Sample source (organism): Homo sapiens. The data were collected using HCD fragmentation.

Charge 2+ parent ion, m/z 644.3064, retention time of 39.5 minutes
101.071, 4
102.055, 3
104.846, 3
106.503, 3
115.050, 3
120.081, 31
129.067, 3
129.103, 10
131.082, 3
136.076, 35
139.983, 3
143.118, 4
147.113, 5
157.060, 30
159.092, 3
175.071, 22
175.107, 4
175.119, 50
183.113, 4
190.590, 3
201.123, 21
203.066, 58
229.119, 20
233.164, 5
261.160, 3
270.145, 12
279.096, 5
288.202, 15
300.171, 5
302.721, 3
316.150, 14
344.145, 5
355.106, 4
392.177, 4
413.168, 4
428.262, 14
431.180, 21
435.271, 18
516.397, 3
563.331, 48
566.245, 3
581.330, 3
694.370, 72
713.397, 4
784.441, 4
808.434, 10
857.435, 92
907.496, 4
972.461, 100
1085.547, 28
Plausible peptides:
  SDLDYMQFIR: very strong, 99%
Modified residues: none
Elemental formula: C57H86N14O18S
Theoretical neutral mass: 1286.5965 Da
Intensity explained: 81%
Bond coverage: 8 of 9
Protein match: Small ribosomal subunit protein uS9m (MRPS9, P82933)
Location: 214-223
Taxon: Homo sapiens
Order taken from the database: S1-D2
Assigned peaks: [(175.119, "y1"), (288.202, "y2"), (435.271, "y3"), (563.331, "y4"), (694.370, "y5"), (857.435, "y6"), (972.461, "y7"), (1085.547, "y8"), (203.066, "b2"), (316.150, "b3"), (431.180, "b4"), (413.168, "b4-18"), (175.071, "a2"), (201.123, "internal DL-28"), (229.119, "internal DL"), (233.164, "internal FI-28"), (261.160, "internal FI"), (279.096, "internal DY"), (344.145, "internal DLD"), (101.071, "Imm-Q"), (120.081, "Imm-F"), (136.076, "Imm-Y")]